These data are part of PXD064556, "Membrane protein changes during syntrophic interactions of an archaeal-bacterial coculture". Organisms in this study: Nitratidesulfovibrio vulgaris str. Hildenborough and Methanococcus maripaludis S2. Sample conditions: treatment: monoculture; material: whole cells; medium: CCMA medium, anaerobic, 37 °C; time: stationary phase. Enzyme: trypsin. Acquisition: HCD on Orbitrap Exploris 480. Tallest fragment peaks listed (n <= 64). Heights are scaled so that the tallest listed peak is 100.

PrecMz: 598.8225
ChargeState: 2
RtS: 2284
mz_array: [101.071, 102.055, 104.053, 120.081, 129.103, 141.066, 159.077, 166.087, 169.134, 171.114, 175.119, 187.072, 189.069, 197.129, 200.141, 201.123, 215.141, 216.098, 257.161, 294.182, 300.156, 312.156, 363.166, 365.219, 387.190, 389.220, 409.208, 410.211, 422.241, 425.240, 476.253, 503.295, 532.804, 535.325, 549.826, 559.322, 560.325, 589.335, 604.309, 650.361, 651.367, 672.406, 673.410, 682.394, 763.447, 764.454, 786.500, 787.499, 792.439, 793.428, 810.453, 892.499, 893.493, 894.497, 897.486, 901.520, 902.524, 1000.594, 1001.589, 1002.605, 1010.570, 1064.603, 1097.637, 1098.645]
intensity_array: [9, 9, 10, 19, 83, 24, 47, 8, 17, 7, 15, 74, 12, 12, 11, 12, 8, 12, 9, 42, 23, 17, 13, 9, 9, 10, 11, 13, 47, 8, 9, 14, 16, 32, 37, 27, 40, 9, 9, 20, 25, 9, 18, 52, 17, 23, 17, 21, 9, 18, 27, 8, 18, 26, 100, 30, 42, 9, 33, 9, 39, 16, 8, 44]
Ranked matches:
- GELSQFLGAKF	near certain
Modified residues: none
Protein match: Large ribosomal subunit protein uL13 (rpl13, Q6LXM6)
Taxon: Methanococcus maripaludis
Neutral mass: 1195.630 Da
Cleavage: one end was not made by the enzyme
What each peak is: 101.07 -> imm(Q); 102.06 -> imm(E); 120.08 -> imm(F); 159.08 -> a2; 166.09 -> y1; 187.07 -> b2; 257.16 -> internal GAK; 294.18 -> y2; 300.16 -> b3; 363.17 -> internal SQF; 365.22 -> y3; 387.19 -> b4; 389.22 -> internal QFL; 422.24 -> y4; 476.25 -> internal LSQF; 535.33 -> y5; 682.39 -> y6; 793.43 -> y7-NH3; 810.45 -> y7; 897.49 -> y8; 1010.57 -> y9